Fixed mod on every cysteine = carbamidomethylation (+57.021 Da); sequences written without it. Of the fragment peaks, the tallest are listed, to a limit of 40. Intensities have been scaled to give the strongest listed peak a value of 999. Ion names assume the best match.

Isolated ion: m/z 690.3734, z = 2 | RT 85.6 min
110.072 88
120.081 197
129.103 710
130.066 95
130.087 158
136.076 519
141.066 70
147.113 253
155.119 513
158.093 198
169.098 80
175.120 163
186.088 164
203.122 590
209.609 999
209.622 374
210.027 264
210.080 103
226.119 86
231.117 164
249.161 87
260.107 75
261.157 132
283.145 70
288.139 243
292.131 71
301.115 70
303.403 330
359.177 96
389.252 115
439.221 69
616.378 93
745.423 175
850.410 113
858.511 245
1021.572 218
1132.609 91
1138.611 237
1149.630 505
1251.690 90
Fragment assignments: 147.113 y1 +K; 261.157 y2 +N; 389.252 y3 +K; 616.378 y5 +NL; 745.423 y6 +E; 858.511 y7 +L; 1021.572 y8 +Y; 1149.630 y10 +GA; 231.117 b2 +VM; 288.139 b3 +G; 359.177 b4 +A; 129.103 y1-H2O; 130.087 y1-NH3; 1132.609 y10-NH3; 203.122 a2; 260.107 int(MGA); 292.131 int(GAY); 136.076 Imm-Y
Best candidate: VMGAYLENLKNK, very high, 99%
Modifications: none
Chemical formula: C61H102N16O18S
Monoisotopic mass: 1378.7279 Da
Mass error: +3.2 ppm
Matched intensity: 50%
Cleavages seen: 9 of 11
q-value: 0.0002
From protein: Enoyl-CoA delta isomerase 1, mitochondrial (Dmel\CG4594, Q9VL67)
Protein positions: 266-277
Taxon: Drosophila melanogaster
Order not fixed by the main ion series: V1-M2, N8-L9

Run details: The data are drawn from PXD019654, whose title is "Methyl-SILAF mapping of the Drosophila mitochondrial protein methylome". The specimen is from Drosophila melanogaster. Digestion protease: trypsin. Fragmentation used: HCD.